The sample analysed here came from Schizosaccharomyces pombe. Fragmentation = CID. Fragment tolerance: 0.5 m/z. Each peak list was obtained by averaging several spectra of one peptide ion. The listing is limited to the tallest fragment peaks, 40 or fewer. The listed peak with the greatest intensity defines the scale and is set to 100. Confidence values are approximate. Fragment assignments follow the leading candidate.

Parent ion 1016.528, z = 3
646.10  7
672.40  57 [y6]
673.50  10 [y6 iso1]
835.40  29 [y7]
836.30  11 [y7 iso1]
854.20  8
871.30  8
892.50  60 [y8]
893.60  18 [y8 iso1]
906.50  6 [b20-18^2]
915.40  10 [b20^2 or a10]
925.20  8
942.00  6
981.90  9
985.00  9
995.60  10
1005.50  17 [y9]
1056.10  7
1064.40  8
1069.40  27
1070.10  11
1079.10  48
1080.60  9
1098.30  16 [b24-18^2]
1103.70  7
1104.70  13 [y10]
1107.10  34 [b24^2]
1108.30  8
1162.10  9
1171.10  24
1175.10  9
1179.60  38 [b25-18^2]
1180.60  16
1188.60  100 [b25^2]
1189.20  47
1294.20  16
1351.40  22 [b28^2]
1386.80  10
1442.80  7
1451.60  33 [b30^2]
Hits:
* AHSGSPASTFSAALVSSAISNVIGYPLDSIK - 90%
Elemental formula: C135H215N35O45; Calculated mass: 3046.5611 Da; Share of listed intensity explained: 59%; Protein: Mitochondrial ornithine transporter 1 (ort1, O59674); Order not shown by the fragments: A1-N21, P26-D28, S29-I30